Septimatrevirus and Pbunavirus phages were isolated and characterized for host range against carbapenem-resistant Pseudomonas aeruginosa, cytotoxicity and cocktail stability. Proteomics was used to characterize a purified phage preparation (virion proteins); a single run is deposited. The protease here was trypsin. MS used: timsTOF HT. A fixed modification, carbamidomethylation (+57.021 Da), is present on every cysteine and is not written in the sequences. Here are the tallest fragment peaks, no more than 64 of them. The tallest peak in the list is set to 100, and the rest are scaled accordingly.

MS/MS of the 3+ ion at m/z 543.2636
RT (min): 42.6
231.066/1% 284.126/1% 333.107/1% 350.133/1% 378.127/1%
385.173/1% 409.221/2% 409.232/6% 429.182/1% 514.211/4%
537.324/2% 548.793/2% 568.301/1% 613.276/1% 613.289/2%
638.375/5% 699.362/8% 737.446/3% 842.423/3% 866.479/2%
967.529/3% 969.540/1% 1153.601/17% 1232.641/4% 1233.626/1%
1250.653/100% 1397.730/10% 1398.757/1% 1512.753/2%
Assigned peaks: b2 (231.066), PGE internal (284.126), a3 (350.133), b3 (378.127), PGET internal (385.173), y3 (409.232), y4 (537.324), y9++ (548.793), y10-H2O++ (568.301), PGETEV internal (613.289), y5 (638.375), y12++ (699.362), y6 (737.446), y7 (866.479), y8 (967.529), y10 (1153.601), y11-H2O (1232.641), y11-NH3 (1233.626), y11 (1250.653), y12 (1397.730), y13 (1512.753)
Candidate: N[Deamidated]DFPGETEVTKPHR
Est. probability: 95%
Modified residues: deamidation on N1 | Monoisotopic mass: 1626.7638 Da | Backbone bonds with an ion: 11 of 13 | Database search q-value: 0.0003 | Source protein: Phage protein (A0A6M4B773) | Order taken from the database: P12-R14